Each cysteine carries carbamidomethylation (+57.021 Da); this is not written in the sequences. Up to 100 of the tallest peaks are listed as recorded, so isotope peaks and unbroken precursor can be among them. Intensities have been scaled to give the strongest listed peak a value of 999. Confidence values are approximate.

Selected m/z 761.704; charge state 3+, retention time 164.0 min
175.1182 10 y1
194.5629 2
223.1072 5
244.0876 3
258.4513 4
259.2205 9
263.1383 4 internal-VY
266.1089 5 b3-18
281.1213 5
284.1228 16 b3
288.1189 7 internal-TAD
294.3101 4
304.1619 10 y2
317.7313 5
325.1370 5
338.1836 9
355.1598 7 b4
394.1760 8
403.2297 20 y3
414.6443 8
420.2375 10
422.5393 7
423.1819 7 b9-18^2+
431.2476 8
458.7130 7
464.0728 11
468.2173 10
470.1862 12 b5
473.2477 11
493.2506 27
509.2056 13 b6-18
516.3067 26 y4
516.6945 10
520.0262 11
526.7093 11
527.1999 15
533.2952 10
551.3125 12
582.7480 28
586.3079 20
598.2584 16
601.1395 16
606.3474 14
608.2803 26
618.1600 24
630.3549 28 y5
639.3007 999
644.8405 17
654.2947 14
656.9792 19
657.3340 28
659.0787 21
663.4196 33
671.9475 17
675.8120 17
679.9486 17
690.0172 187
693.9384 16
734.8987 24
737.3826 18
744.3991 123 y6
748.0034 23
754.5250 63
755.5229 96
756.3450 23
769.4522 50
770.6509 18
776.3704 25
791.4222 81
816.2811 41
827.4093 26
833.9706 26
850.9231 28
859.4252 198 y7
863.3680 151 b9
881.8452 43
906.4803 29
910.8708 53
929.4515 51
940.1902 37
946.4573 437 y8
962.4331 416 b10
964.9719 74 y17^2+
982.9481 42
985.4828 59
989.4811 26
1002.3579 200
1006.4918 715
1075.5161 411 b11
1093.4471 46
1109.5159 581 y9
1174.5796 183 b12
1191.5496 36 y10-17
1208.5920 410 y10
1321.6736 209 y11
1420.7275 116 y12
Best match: [Gln->pyro-Glu]-QATADGAQHVIVYSDNNLVER
Match probability: 0.99
Also possible: none
Molecular formula: C97H151N29O35 | Monoisotopic mass: 2282.0927 Da | Explained intensity: 49% | Protein: Probable quinone oxidoreductase (LOC112279959, A9S4A9)

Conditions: Taxon: Physcomitrium patens. Digested with trypsin. Which instrument? LTQ Orbitrap Velos.